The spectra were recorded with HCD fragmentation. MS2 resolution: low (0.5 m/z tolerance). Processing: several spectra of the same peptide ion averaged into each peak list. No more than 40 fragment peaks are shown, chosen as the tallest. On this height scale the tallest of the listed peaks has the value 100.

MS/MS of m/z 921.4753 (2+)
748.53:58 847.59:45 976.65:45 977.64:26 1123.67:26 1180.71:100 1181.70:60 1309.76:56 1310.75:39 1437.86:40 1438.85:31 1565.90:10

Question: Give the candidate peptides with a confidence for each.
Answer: YLQQEGFEVTYLPVR (confidence 99%)

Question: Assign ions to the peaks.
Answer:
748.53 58 y6
847.59 45 y7
976.65 45 y8
977.64 26 y8 iso1
1123.67 26 y9
1180.71 100 y10
1181.70 60 y10 iso1
1309.76 56 y11
1310.75 39 y11 iso1
1437.86 40 y12
1438.85 31 y12 iso1
1565.90 10 y13

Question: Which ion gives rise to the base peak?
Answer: The peak at m/z 1180.71 comes from y10, that is, the last 10 residues (GFEVTYLPVR), charge 1+.